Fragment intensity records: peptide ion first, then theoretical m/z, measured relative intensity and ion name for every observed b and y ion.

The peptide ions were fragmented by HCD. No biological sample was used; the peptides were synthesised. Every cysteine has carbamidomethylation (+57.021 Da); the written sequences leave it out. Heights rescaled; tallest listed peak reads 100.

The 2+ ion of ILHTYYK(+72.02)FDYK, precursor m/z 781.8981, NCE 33
  147.113 (42) = y1
  310.176 (100) = y2
  364.234 (54) = b3
  425.203 (22) = y3
  465.282 (8) = b4
  572.271 (26) = y4
  628.345 (6) = b5
  668.814 (31) = y9 2+
  725.356 (7) = y10 2+
  772.388 (23) = y5
  791.409 (16) = b6
  935.451 (26) = y6
  1098.514 (52) = y7
  1199.562 (73) = y8
  1253.620 (14) = b9
  1336.621 (30) = y9

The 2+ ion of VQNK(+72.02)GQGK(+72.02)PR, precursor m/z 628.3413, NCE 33
  175.119 (18) = y1
  228.134 (37) = b2
  272.172 (40) = y2
  342.177 (8) = b3
  472.288 (21) = y3
  529.309 (28) = y4
  657.368 (9) = y5
  714.389 (74) = y6
  914.505 (28) = y7
  1028.548 (100) = y8

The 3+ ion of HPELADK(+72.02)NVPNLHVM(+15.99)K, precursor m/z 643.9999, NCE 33
  147.113 (21) = y1
  235.119 (21) = b2
  265.641 (2) = y4 2+
  294.148 (11) = y2
  322.183 (2) = y5 2+
  364.162 (5) = b3
  393.217 (8) = y3
  427.731 (26) = y7 2+
  432.217 (7) = b7 2+
  477.246 (9) = b4
  489.238 (6) = b8 2+
  530.276 (20) = y4
  538.772 (7) = b9 2+
  548.283 (15) = b5
  643.360 (8) = y5
  644.320 (32) = b11 2+
  663.310 (20) = b6
  727.377 (5) = y12 2+
  757.403 (10) = y6
  769.392 (2) = b13 2+
  854.455 (100) = y7
  863.426 (26) = b7
  953.524 (6) = y8
  977.469 (56) = b8
  1067.567 (6) = y9
  1076.537 (12) = b9
  1173.590 (2) = b10

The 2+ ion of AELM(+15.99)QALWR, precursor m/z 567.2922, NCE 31
  175.119 (94) = y1
  201.087 (100) = b2
  273.163 (12) = y4 2+
  314.171 (41) = b3
  337.193 (1) = y5 2+
  361.198 (20) = y2
  410.710 (27) = y6 2+
  461.206 (15) = b4
  467.252 (49) = y7 2+
  474.282 (43) = y3
  545.319 (52) = y4
  660.302 (7) = b6
  673.378 (83) = y5
  820.413 (51) = y6
  933.497 (33) = y7
  1062.540 (1) = y8

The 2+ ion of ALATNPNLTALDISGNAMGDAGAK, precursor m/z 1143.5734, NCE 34
  147.113 (32) = y1
  185.128 (71) = b2
  256.166 (28) = b3
  346.208 (85) = y4
  518.257 (56) = y6
  649.297 (62) = y7
  720.334 (37) = y8
  891.399 (52) = y10
  978.431 (100) = y11
  1091.515 (67) = y12
  1206.542 (66) = y13
  1319.626 (79) = y14
  1390.663 (74) = y15
  1491.711 (54) = y16
  1815.891 (53) = y19

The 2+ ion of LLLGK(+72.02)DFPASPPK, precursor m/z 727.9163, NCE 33
  147.113 (13) = y1
  227.175 (59) = b2
  244.166 (21) = y2
  340.259 (2) = b3
  341.218 (100) = y3
  397.281 (2) = b4
  428.250 (17) = y4
  499.287 (2) = y5
  529.779 (4) = y9 2+
  558.290 (1) = y10 2+
  596.340 (44) = y6
  597.397 (2) = b5
  614.832 (7) = y11 2+
  671.374 (1) = y12 2+
  743.409 (31) = y7
  858.436 (39) = y8
  1058.552 (12) = y9
  1115.573 (60) = y10
  1228.657 (27) = y11

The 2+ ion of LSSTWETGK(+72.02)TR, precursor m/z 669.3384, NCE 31
  175.119 (100) = y1
  201.123 (30) = b2
  288.155 (6) = b3
  475.241 (12) = y7 2+
  476.283 (44) = y3
  533.304 (15) = y4
  569.280 (8) = y9 2+
  575.282 (20) = b5
  582.283 (8) = b10 2+
  612.796 (1) = y10 2+
  634.352 (54) = y5
  763.394 (52) = y6
  949.474 (46) = y7
  1050.521 (15) = y8
  1137.553 (10) = y9
  1224.585 (11) = y10

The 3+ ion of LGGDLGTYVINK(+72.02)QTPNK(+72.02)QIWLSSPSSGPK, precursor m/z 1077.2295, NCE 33
  147.113 (25) = y1
  171.113 (7) = b2
  228.134 (12) = b3
  244.166 (15) = y2
  301.187 (14) = y3
  343.161 (16) = b4
  388.219 (14) = y4
  513.267 (8) = b6
  572.304 (53) = y6
  659.336 (45) = y7
  746.368 (88) = y8
  777.378 (16) = b8
  849.446 (16) = y15 2+
  859.452 (63) = y9
  876.446 (26) = b9
  989.530 (14) = b10
  1045.531 (100) = y10
  1158.615 (41) = y11
  1286.674 (26) = y12
  1697.886 (17) = y15

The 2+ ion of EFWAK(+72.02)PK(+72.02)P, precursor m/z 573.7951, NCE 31
  116.071 (100) = y1
  277.118 (11) = b2
  316.187 (8) = y2
  367.679 (1) = b5 2+
  413.239 (36) = y3
  463.198 (8) = b3
  534.235 (17) = b4
  613.356 (4) = y4
  734.351 (24) = b5
  831.404 (5) = b6
  1031.520 (6) = b7

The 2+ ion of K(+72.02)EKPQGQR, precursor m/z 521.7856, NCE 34
  175.119 (24) = y1
  293.159 (9) = y5 2+
  303.178 (2) = y2
  330.166 (1) = b2
  357.206 (31) = y6 2+
  360.199 (10) = y3
  458.261 (3) = b3
  488.258 (7) = y4
  585.310 (100) = y5

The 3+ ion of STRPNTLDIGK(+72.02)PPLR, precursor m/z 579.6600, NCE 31
  175.119 (47) = y1
  189.087 (7) = b2
  193.132 (1) = y3 2+
  241.658 (12) = y4 2+
  288.203 (19) = y2
  341.716 (2) = y5 2+
  345.188 (9) = b3
  385.256 (5) = y3
  385.711 (3) = b7 2+
  426.769 (3) = y7 2+
  442.241 (1) = b4
  443.225 (20) = b8 2+
  482.309 (100) = y4
  484.282 (3) = y8 2+
  499.767 (5) = b9 2+
  528.278 (4) = b10 2+
  556.284 (10) = b5
  628.336 (8) = b11 2+
  657.331 (13) = b6
  676.862 (1) = b12 2+
  682.425 (7) = y5
  739.446 (59) = y6
  770.416 (8) = b7
  852.530 (16) = y7
  885.442 (42) = b8
  967.557 (29) = y8
  998.527 (4) = b9
  1055.548 (10) = b10
  1080.641 (3) = y9
  1255.664 (1) = b11

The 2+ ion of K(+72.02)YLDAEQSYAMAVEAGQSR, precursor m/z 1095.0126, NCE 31
  175.119 (70) = y1
  262.151 (37) = y2
  364.187 (79) = b2
  390.210 (9) = y3
  447.231 (36) = y4
  477.271 (63) = b3
  518.268 (43) = y5
  592.298 (12) = b4
  621.288 (9) = b10 2+
  647.311 (59) = y6
  663.335 (22) = b5
  746.379 (44) = y7
  763.849 (2) = y14 2+
  792.377 (25) = b6
  817.416 (100) = y8
  920.436 (21) = b7
  948.457 (37) = y9
  994.955 (26) = y18 2+
  1007.468 (1) = b8
  1019.494 (46) = y10
  1182.557 (31) = y11
  1269.589 (74) = y12
  1397.648 (35) = y13
  1526.690 (28) = y14
  1712.754 (5) = y16
  1825.839 (7) = y17

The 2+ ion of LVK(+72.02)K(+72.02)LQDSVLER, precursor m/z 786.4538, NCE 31
  175.119 (43) = y1
  213.160 (18) = b2
  304.162 (8) = y2
  413.276 (49) = b3
  417.246 (19) = y3
  485.284 (1) = b7 2+
  516.314 (6) = y4
  578.335 (2) = b9 2+
  580.320 (11) = y9 2+
  603.346 (34) = y5
  613.392 (12) = b4
  680.378 (23) = y10 2+
  718.373 (30) = y6
  726.476 (6) = b5
  846.432 (65) = y7
  959.516 (100) = y8
  1056.594 (3) = b8
  1159.632 (78) = y9
  1359.748 (39) = y10
  1458.816 (1) = y11

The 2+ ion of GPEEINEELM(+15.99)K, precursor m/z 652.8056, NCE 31
  147.113 (72) = y1
  155.081 (100) = b2
  284.124 (79) = b3
  294.148 (40) = y2
  333.162 (1) = y5 2+
  407.232 (27) = y3
  413.167 (31) = b4
  526.251 (10) = b5
  536.275 (23) = y4
  624.295 (33) = y10 2+
  665.317 (16) = y5
  779.360 (60) = y6
  892.444 (27) = y7
  898.379 (2) = b8
  1011.463 (1) = b9
  1021.487 (16) = y8
  1150.530 (24) = y9